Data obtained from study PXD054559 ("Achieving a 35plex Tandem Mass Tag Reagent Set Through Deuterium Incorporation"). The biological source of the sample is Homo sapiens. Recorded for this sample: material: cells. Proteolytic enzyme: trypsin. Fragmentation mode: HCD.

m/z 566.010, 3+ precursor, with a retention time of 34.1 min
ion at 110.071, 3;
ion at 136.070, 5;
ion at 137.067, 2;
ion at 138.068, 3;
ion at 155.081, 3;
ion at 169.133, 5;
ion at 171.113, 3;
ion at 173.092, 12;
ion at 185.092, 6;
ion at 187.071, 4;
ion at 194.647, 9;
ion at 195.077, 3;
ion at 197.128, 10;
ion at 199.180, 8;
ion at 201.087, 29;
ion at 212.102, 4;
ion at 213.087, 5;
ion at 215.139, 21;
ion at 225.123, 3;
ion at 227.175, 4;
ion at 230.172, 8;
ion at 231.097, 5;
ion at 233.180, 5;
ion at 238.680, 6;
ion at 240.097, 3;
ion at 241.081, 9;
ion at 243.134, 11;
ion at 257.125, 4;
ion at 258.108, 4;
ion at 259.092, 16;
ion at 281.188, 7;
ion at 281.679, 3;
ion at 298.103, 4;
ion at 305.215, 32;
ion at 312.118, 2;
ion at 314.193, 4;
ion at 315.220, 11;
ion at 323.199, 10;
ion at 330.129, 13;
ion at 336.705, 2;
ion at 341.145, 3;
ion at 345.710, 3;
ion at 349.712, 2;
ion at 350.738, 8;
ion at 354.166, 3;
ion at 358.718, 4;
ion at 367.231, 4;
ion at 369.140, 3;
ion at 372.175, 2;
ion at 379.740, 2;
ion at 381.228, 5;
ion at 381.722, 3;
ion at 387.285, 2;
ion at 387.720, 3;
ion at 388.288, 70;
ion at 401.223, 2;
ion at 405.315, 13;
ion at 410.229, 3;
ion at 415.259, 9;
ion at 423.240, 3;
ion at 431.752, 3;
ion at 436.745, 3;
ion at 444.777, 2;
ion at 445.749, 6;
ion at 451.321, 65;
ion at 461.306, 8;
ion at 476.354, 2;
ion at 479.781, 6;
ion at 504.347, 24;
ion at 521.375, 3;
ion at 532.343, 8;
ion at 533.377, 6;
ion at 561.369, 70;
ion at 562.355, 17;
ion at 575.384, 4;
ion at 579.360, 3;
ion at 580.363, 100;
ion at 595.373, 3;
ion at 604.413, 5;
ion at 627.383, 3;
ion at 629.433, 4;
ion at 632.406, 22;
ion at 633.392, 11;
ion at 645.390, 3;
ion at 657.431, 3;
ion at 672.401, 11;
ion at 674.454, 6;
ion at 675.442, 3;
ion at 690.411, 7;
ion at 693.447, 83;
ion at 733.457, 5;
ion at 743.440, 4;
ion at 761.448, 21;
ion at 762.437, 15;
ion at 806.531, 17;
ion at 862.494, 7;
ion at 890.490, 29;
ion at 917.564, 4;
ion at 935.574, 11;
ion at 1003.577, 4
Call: GAK[TMTpro]AEEILEK[TMTpro], very strong
Bond coverage: 7 of 9
Protein's organism: Homo sapiens
Neutral mass: 1695.008 Da
Assigned peaks: 173.092: internal-AE-CO | 199.180: internal-IL-CO | 201.087: internal-AE | 215.139: internal-EI-CO | 225.123: internal-EI-H2O | 227.175: internal-IL | 231.097: internal-EE-CO | 241.081: internal-EE-H2O | 243.134: internal-EI | 259.092: internal-EE | 281.188: b3^2+ | 281.679: y2-H2O^2+ | 305.215: intact tag | 312.118: internal-AEE-H2O | 330.129: internal-AEE | 354.166: internal-EEI-H2O | 372.175: internal-EEI | 381.228: b5^2+ | 436.745: b6-H2O^2+ | 445.749: b6^2+ | 451.321: y1 | 476.354: internal-AK[TMTpro]-CO | 504.347: internal-AK[TMTpro] | 533.377: a3 | 561.369: b3 | 562.355: y2-H2O | 575.384: internal-AK[TMTpro]A | 580.363: y2 | 604.413: a4 | 632.406: b4 | 633.392: internal-K[TMTpro]AE | 675.442: y3-H2O | 693.447: y3 | 733.457: a5 | 743.440: b5-H2O | 761.448: b5 | 762.437: internal-K[TMTpro]AEE | 806.531: y4 | 862.494: a6 | 890.490: b6 | 917.564: y5-H2O | 935.574: y5 | 1003.577: b7